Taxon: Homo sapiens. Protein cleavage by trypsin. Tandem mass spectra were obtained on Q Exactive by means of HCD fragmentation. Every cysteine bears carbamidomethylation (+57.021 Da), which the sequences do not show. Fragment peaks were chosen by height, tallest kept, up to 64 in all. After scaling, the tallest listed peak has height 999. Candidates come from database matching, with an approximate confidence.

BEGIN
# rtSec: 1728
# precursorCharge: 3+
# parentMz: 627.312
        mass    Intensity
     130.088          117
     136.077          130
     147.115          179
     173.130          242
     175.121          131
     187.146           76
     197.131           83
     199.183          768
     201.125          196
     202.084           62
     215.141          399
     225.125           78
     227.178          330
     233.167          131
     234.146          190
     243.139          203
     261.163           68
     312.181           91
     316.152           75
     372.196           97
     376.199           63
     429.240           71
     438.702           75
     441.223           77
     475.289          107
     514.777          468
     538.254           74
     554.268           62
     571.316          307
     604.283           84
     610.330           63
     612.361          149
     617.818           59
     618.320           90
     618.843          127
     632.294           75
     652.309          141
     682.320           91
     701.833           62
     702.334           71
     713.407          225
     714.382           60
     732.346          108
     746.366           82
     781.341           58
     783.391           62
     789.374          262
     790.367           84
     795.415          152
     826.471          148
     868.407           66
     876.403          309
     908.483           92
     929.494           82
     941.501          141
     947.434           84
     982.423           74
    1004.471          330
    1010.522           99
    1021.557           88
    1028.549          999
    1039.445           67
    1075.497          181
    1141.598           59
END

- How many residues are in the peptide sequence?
  18 residues long.

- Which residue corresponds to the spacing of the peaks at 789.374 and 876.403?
  Measured gap 87.029 versus residue mass 87.032: a match to serine (S).

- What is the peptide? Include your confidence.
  {"ELFLNSTAGASGGAYEHR": "99%"}

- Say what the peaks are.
  immonium Y: 136.077
y1+: 175.121
int. SGG: 202.084
a2+: 215.141
b2-H2O+: 225.125
b2+: 243.139
y2+: 312.181
b3-H2O+: 372.196
y8++: 438.702
y3+: 441.223
y11++: 538.254
y4+: 604.283
y13++: 632.294
y6+: 732.346
y7+: 789.374
y8+: 876.403
y9+: 947.434
y10+: 1004.471
y11+: 1075.497

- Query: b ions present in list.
  b2.

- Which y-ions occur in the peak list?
  y1, y2, y3, y4, y6, y7, y8, y9, y10, y11 and y13.

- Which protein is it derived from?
  Heterogeneous nuclear ribonucleoprotein H (HNRNPH1, P31943), residues 358 to 375.